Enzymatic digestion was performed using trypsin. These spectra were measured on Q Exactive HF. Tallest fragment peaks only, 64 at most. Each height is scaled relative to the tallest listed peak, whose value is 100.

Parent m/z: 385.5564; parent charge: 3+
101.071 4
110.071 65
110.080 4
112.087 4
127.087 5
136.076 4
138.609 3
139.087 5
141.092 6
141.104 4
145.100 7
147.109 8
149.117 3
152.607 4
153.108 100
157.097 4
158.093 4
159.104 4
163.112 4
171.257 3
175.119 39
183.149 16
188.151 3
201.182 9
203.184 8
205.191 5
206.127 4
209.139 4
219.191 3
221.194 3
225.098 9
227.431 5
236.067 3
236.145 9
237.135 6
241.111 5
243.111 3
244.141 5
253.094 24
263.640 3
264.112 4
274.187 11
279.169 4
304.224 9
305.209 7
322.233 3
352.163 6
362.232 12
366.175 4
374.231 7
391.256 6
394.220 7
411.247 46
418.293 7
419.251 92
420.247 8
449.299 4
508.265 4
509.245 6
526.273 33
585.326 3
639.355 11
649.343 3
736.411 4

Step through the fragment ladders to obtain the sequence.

The precursor at m/z 385.5564 with charge 3+ has a neutral mass of 1153.647 Da.

y ions: C-terminus first, starting mass water plus a proton (19.018):
y1 175.119: +156.101 = R
y2 274.187: +99.068 = V
y3 411.247: +137.060 = H
y4 526.273: +115.026 = D
y5 639.355: +113.082 = L/I
y6 736.411: +97.056 = P
Gap between the last y ion and the whole peptide (MH+): 418.24 = N with the terminal +304.21

Matched peptide: (+304.21)-NPIDHVR. Calculated mass: 1153.651 Da. The masses do not tell L from I, so that choice is not read from the ladders.

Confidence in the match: 99%
Peaks accounted for: 110.071 (imm. H); 112.087 (imm. R-NH3); 158.093 (y(1)-NH3); 175.119 (y(1)); 206.127 (y(3)²⁺); 209.139 (internal HV-CO); 225.098 (internal DH-CO); 237.135 (internal HV); 253.094 (internal DH); 263.640 (y(4)²⁺); 274.187 (y(2)); 352.163 (internal DHV); 366.175 (internal IDH); 391.256 (a(1)); 394.220 (y(3)-NH3); 411.247 (y(3)); 508.265 (y(4)-H2O); 509.245 (y(4)-NH3); 526.273 (y(4)); 639.355 (y(5)); 736.411 (y(6))